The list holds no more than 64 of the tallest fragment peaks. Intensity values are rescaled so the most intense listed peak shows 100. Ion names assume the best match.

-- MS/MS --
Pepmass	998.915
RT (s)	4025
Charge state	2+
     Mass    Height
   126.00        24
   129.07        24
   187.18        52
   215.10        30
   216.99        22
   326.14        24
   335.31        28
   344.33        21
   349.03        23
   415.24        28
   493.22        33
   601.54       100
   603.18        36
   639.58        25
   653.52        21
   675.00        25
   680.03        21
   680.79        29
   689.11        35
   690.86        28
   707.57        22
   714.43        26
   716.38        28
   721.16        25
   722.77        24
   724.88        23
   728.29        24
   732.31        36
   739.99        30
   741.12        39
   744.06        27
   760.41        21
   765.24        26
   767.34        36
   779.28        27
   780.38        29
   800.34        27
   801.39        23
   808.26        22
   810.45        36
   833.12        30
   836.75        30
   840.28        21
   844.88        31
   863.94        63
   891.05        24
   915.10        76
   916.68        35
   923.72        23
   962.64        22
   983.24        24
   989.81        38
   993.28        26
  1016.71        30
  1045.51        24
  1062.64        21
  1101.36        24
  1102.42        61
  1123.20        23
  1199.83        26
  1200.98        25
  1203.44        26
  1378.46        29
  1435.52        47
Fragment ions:
| m/z | ion |
|---|---|
| 493.22 | y3 +C(cam)WK |
| 767.34 | y5 +NC(cam) |
| 1045.51 | y7 +YD |
| 1378.46 | y10 +GFE |
| 1435.52 | y11 +G |
| 215.10 | b2 +TL |
| 415.24 | b4 +EA |
| 129.07 | y1-18 |
| 680.79 | y10-18^2 |
| 326.14 | b3-18 |
| 187.18 | a2 |
| 989.81 | p-18^2 |
Top candidate: TLEAFGGFEYDNC(cam)C(cam)WK, probability 0.98
Mods: carbamidomethylation on C13 and carbamidomethylation on C14
Formula: C89H121N21O28S2
Theoretical neutral mass: 1995.8131 Da
Matched intensity: 20%
Observed mass: 1995.815 Da

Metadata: Peptides were produced with trypsin as the protease. The mass spectrometer used was Orbitrap Fusion, with HCD as the fragmentation method. MS2 resolution: low (0.5 m/z tolerance).